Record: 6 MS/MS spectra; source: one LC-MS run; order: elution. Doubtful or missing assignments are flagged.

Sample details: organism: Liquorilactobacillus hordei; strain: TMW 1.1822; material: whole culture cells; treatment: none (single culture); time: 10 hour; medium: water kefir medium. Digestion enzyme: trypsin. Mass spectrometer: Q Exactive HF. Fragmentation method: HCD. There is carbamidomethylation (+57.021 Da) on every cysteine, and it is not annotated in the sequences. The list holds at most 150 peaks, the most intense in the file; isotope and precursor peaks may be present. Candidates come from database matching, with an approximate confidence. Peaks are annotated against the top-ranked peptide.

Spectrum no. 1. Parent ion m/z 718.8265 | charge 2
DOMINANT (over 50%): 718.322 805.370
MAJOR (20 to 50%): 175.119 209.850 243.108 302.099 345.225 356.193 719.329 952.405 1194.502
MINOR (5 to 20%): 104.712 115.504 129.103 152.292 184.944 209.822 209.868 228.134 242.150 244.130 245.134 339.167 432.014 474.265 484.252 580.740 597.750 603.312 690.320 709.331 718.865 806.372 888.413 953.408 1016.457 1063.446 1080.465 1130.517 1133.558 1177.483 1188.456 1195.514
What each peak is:
m/z 175.119: y1
m/z 228.134: internal IN
m/z 242.150: b3
m/z 243.108: internal NQ
m/z 339.167: b4-NH3
m/z 345.225: y3
m/z 356.193: b4
m/z 474.265: y4
m/z 484.252: b5
m/z 597.750: y10++
m/z 603.312: y5
m/z 709.331: prec-H2O++
m/z 805.370: y7
m/z 806.372: y7 13C
m/z 952.405: y8
m/z 953.408: y8 13C
m/z 1063.446: y9-NH3
m/z 1080.465: y9
m/z 1177.483: y10-NH3
m/z 1194.502: y10
m/z 1195.514: y10 13C
Match: GAINQM(+15.99)SDEEGLR as its M+1 isotope (firm)
PTMs: oxidation on M6; Theoretical neutral mass: 1434.6409 Da; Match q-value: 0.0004; Neutral mass: 1435.638 Da (M+1 peak)

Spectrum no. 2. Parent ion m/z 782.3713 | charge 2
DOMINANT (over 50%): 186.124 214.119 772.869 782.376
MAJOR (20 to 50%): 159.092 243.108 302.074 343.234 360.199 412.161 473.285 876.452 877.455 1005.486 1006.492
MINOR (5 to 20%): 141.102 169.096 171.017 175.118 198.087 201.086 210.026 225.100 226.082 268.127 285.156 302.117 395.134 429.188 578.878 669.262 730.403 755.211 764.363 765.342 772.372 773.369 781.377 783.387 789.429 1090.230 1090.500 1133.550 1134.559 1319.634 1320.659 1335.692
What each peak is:
m/z 159.092: imm W
m/z 175.118: y1
m/z 225.100: b2-H2O
m/z 226.082: b2-NH3
m/z 243.108: b2
m/z 360.199: y3
m/z 412.161: b3-NH3
m/z 429.188: b3
m/z 473.285: y4
m/z 669.262: b5-NH3
m/z 772.372: prec-H2O++
m/z 772.869: prec-NH3++
m/z 773.369: prec-NH3++ 13C
m/z 789.429: y7
m/z 876.452: y8
m/z 877.455: y8 13C
m/z 1005.486: y9
m/z 1006.492: y9 13C
m/z 1133.550: y10
m/z 1134.559: y10 13C
m/z 1319.634: y11
Match: QNWQESSTQLGQR as its M+2 isotope (firm)
PTMs: none; Theoretical neutral mass: 1560.7281 Da; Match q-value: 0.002; Organism: Liquorilactobacillus hordei; Neutral mass: 1562.728 Da (M+2 peak)

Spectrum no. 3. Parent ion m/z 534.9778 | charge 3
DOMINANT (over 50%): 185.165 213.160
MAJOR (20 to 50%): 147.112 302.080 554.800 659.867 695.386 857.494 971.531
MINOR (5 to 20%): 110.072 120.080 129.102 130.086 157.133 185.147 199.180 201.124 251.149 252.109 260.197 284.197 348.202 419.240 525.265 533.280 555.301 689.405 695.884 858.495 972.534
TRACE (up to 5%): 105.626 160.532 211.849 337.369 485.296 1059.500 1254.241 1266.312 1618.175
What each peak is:
m/z 110.072: imm H
m/z 129.102: y1-H2O
m/z 130.086: y1-NH3
m/z 147.112: y1
m/z 185.165: a2
m/z 213.160: b2
m/z 251.149: internal LH
m/z 252.109: internal HN
m/z 260.197: y2
m/z 284.197: b3
m/z 348.202: internal PLH
m/z 419.240: internal APLH
m/z 554.800: y10++
m/z 555.301: y10++ 13C
m/z 659.867: y12++
m/z 689.405: y6
m/z 695.386: y13++
m/z 695.884: y13++ 13C
m/z 857.494: y8
m/z 858.495: y8 13C
m/z 971.531: y9
m/z 972.534: y9 13C
Match: VLAPLHNPANIMAIK as its M+1 isotope (firm)
PTMs: none; Theoretical neutral mass: 1600.9123 Da; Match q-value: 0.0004; Organism: Liquorilactobacillus hordei; Neutral mass: 1601.912 Da (M+1 peak)

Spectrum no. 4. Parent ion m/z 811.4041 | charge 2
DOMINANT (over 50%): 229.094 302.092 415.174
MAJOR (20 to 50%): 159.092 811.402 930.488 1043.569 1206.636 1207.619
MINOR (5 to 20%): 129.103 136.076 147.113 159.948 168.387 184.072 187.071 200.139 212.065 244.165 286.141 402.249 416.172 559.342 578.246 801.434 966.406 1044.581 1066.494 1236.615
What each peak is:
m/z 129.103: y1-H2O
m/z 136.076: imm Y
m/z 147.113: y1
m/z 159.092: imm W
m/z 187.071: internal AD
m/z 212.065: b2-NH3
m/z 229.094: b2
m/z 415.174: b3
m/z 559.342: y5
m/z 578.246: b4
m/z 801.434: y7
m/z 930.488: y8
m/z 1043.569: y9
m/z 1044.581: y9 13C
m/z 1206.636: y10
Match: NNWYLENQADLIK as its M+1 isotope (firm)
PTMs: none; Theoretical neutral mass: 1619.7944 Da; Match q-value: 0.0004; Organism: Liquorilactobacillus hordei; Neutral mass: 1620.794 Da (M+1 peak)

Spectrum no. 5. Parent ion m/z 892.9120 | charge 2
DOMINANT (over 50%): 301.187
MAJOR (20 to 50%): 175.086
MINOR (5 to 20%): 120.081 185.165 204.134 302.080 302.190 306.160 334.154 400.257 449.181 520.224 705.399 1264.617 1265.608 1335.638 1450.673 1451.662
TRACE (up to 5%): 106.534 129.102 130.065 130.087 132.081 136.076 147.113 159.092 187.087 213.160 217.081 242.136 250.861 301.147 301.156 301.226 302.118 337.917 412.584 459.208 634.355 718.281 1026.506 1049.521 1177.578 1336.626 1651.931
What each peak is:
m/z 120.081: imm F
m/z 129.102: y1-H2O
m/z 130.087: y1-NH3
m/z 147.113: y1
m/z 159.092: imm W
m/z 204.134: y2
m/z 217.081: internal SE
m/z 301.187: y3
m/z 306.160: a2
m/z 334.154: b2
m/z 400.257: y4
m/z 449.181: b3
m/z 520.224: b4
m/z 634.355: y6
m/z 705.399: y7
m/z 718.281: b6-H2O
m/z 1177.578: y11
m/z 1264.617: y12
m/z 1335.638: y13
m/z 1450.673: y14
Match: FWDASEDDIASFVPGK as its M+1 isotope (firm)
PTMs: none; Theoretical neutral mass: 1782.8101 Da; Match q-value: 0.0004; Organism: Liquorilactobacillus hordei; Neutral mass: 1783.809 Da (M+1 peak)

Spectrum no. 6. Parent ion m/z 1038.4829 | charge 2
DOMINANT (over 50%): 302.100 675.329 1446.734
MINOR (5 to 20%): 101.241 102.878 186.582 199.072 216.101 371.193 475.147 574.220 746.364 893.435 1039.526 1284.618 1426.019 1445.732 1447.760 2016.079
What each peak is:
m/z 475.147: b4-NH3
m/z 574.220: b5-NH3
m/z 675.329: y6
m/z 746.364: y7
m/z 893.435: y8
m/z 1284.618: y11
Match: QM(+15.99)TDVLSDLYFAPTDQSK as its M+1 isotope (tentative)
Neutral mass: 2074.951 Da (M+1 peak)